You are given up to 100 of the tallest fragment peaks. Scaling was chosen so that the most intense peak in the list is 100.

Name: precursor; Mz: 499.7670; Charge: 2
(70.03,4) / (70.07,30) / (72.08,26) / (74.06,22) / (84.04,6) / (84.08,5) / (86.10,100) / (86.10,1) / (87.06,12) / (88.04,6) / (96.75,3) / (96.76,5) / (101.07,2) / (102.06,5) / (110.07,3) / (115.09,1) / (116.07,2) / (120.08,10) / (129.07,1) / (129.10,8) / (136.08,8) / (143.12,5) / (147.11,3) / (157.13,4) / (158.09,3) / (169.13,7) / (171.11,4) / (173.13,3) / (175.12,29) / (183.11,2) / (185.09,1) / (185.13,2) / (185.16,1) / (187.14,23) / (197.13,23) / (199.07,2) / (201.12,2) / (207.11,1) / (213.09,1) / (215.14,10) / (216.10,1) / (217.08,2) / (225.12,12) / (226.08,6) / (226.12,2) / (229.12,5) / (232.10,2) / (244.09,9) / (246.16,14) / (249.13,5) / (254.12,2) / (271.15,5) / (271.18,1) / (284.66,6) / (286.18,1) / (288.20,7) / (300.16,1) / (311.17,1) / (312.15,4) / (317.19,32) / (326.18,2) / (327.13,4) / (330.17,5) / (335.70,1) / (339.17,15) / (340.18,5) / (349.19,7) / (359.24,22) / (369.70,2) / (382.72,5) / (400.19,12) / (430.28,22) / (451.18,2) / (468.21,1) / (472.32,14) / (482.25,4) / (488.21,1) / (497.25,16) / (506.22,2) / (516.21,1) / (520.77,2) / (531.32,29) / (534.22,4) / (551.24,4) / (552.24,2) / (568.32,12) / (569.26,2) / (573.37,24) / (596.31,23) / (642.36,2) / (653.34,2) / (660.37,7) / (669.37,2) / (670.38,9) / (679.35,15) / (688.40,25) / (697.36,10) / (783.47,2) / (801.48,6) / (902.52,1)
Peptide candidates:
1. (-17.03)-QLNETLAAR (very high, 99%)
Precursor mass error: +0.2 ppm
Matched intensity: 42%
Cleavages seen: 7 of 8
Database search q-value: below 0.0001
Protein match: Tropomyosin (TRIADDRAFT_60383, B3S827)
Protein positions: 105-113
Observed mass: 997.519 Da
What each peak is: T immonium = 74.06, a1+ = 84.04, L/I immonium = 86.10, N immonium = 87.06, Q immonium = 101.07, E immonium = 102.06, y1-NH3+ = 158.09, y1+ = 175.12, a2+ = 197.13, b2-H2O+ = 207.11, b2+ = 225.12, y2+ = 246.16, TLA internal = 286.18, y3-NH3+ = 300.16, a3+ = 311.17, y3+ = 317.19, b3+ = 339.17, y4+ = 430.28, b4-NH3+ = 451.18, b4+ = 468.21, y5+ = 531.32, b5-H2O+ = 551.24, b5+ = 569.26, y6-H2O+ = 642.36, y6+ = 660.37
Probably mixed in: NREPVTLDTLAIR, charge 3, m/z 499.95; its peaks: b2+ = 271.15, y2+ = 288.20, y3+ = 359.24, b3+ = 400.19, y4+ = 472.32, b4+ = 497.25, y5+ = 573.37, b5+ = 596.31, y6+ = 688.40, b6+ = 697.36, y7+ = 801.48

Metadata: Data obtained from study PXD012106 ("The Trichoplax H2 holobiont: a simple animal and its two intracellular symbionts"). The sample under study is from Trichoplax sp. H2. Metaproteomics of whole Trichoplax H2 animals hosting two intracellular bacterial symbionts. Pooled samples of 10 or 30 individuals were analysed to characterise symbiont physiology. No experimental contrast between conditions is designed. Sample conditions: material: whole animals. Protein cleavage by trypsin. Fragmentation was carried out by HCD, with Q Exactive as the instrument.